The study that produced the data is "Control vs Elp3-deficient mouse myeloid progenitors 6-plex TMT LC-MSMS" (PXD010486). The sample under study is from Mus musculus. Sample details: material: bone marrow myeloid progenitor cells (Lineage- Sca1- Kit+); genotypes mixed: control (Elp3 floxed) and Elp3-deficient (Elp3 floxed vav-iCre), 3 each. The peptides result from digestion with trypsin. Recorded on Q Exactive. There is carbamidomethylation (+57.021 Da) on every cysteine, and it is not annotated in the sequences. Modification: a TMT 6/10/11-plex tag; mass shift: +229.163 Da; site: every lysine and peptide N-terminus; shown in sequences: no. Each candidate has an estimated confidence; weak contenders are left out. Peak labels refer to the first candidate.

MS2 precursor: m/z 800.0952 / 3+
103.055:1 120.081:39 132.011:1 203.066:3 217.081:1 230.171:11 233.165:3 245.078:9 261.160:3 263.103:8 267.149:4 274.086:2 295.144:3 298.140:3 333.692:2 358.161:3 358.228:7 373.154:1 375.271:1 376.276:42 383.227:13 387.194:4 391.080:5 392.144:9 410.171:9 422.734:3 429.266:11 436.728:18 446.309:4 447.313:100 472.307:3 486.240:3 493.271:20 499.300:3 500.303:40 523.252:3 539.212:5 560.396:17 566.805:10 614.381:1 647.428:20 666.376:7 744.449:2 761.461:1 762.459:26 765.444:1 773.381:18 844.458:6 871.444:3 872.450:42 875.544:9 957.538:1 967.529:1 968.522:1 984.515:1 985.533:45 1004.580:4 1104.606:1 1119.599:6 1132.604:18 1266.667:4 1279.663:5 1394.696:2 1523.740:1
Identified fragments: y1 at 376.276, y2 at 447.313, y3 at 560.396, y4 at 647.428, y5 at 762.459, y6 at 875.544, y7 at 1004.580, y8 at 1119.599, y9 at 1266.667, b1 at 358.228, b2 at 429.266, b3 at 500.303, b5 at 773.381, b6 at 872.450, b7 at 985.533, b8 at 1132.604, b9 at 1279.663, b10 at 1394.696, b11 at 1523.740, y5-H2O at 744.449, b7-H2O at 967.529, a3 at 472.307, a6 at 844.458, a7 at 957.538, a8 at 1104.606, internal DS at 203.066, internal DE-CO at 217.081, internal LF-CO at 233.165, internal DE at 245.078, internal LF at 261.160, internal FD at 263.103, internal FF-CO at 267.149, internal P[Oxidation]C at 274.086, internal FF at 295.144, internal DEL at 358.161, internal P[Oxidation]CV at 373.154, internal FDE at 392.144, internal FFD at 410.171, internal P[Oxidation]CVL at 486.240, internal LFFD at 523.252, internal FFDE at 539.212, imm F at 120.081, cleaved tag at 230.171
Rank 1: QAAP[Oxidation]CVLFFDELDSIAK, probability 0.90
Chemical formula: C103[13C]8H174N22[15N]2O32S
Calculated monoisotopic mass: 2397.2656 Da
Precursor mass error: -0.8 ppm
Explained intensity: 84%
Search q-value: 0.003
Neutral mass: 2397.264 Da
Order not fixed by the main ion series: P4-C5